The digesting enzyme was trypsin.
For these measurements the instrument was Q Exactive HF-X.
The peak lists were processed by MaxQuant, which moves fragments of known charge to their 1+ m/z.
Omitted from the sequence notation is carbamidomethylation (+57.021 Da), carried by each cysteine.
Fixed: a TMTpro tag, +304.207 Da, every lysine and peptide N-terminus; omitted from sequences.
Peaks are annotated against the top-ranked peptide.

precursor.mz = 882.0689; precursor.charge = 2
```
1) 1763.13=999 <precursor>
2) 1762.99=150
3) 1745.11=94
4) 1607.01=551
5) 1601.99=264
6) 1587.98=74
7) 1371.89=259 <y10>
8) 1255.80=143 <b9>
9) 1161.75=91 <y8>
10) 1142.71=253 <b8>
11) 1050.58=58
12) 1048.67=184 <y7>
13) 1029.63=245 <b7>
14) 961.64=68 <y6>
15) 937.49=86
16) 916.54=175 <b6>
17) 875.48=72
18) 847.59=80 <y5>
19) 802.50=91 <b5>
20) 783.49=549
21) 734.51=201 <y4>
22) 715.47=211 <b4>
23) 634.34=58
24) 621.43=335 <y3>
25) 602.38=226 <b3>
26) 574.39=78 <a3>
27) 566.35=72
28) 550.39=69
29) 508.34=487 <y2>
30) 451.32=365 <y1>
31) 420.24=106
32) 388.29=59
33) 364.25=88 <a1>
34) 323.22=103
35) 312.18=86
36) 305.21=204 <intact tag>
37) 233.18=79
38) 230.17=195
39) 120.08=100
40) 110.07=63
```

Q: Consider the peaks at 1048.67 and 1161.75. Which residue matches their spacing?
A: A difference of 113.08 is observed; it matches leucine or isoleucine (L/I), residue mass 113.08.

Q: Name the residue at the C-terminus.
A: K, that is, lysine.

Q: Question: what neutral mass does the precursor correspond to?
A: In daltons, 1762.123, from (m/z − 1.00728) × 2.

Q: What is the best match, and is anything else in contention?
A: SPLLSNLLLGK [99%]

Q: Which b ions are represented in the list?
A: b3, b4, b5, b6, b7, b8 and b9.